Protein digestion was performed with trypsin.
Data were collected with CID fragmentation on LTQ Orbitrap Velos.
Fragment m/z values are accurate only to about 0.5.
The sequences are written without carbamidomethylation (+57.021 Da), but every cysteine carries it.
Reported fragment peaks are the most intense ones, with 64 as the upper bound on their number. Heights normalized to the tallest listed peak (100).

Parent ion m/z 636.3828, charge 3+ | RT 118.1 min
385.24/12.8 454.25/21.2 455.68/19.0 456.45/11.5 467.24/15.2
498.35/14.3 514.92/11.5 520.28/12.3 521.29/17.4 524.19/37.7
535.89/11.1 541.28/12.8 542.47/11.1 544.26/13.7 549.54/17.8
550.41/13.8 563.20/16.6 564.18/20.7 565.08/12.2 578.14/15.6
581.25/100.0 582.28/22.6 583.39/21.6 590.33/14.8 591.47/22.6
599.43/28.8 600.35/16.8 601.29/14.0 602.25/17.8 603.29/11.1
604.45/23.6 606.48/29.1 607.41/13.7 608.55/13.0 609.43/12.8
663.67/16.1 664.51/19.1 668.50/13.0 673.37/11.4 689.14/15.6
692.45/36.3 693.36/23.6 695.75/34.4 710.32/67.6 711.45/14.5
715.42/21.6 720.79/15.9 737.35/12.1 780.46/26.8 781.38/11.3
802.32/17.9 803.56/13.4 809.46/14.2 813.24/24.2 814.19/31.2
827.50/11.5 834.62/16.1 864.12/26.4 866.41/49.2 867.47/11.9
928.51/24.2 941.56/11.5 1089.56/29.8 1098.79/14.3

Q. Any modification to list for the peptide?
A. Yes, it has a SILAC label on K1 and a heavy SILAC label on R20.

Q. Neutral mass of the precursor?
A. Taking the proton mass 1.00728 off the m/z and then multiplying by 3 gives 1906.127 Da.

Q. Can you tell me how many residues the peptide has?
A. Length: 20 residues.

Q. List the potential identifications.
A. K[+4.0251]GGILAIASLIGVEGGNATR[+6.0201]
Posterior probability: 0.99

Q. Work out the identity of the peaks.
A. 467.24 y4 | 521.29 b11^2 | 524.19 y5 | 544.26 b6 | 581.25 y6 | 582.28 y6 iso1 | 590.33 y12^2 or b13-18^2 | 599.43 b13^2 | 692.45 b15^2 | 710.32 y7 | 809.46 y8 | 864.12 b19^2 | 866.41 y9 | 867.47 y9 iso1 | 928.51 b10

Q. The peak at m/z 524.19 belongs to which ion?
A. Assignment for m/z 524.19: y5, i.e. the last 5 residues (GNATR), charge 1+.

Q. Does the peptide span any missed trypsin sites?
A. No missed cleavages.

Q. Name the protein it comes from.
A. Serine/threonine-protein kinase mTOR (MTOR, P42345), residues 84 to 103.

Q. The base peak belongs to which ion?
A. The identity of the m/z 581.25 peak is y6: the last 6 residues (GGNATR), charge 1+.